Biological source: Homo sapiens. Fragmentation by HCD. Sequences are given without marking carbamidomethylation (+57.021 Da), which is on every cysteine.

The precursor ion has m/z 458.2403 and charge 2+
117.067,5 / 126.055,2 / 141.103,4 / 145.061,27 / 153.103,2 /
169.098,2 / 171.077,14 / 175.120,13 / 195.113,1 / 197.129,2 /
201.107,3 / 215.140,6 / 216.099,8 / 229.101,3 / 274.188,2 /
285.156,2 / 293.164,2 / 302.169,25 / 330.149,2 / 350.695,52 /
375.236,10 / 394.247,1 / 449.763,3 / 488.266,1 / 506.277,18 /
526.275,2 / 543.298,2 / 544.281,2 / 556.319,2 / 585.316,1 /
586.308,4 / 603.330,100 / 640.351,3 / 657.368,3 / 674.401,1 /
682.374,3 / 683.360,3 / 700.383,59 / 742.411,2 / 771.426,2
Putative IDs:
#1 SGAPPMTVR (99%)
Mass error: +1.8 ppm
Source protein: TBC1 domain family member 22B (TBC1D22B, Q9NU19)
Location: 173-181
Measured neutral mass: 914.466 Da
Labelled peaks:
117.067: a2
141.103: internal AP-CO
145.061: b2
169.098: internal AP
175.120: y1
195.113: internal PP
201.107: internal PM-CO
216.099: b3
229.101: internal PM
274.188: y2
293.164: y5-H2O 2+
302.169: y5 2+
330.149: internal PMT
350.695: y6 2+
375.236: y3
488.266: y4-H2O
506.277: y4
526.275: internal PPMTV
585.316: y5-H2O
586.308: y5-NH3
603.330: y5
682.374: y6-H2O
683.360: y6-NH3
700.383: y6
771.426: y7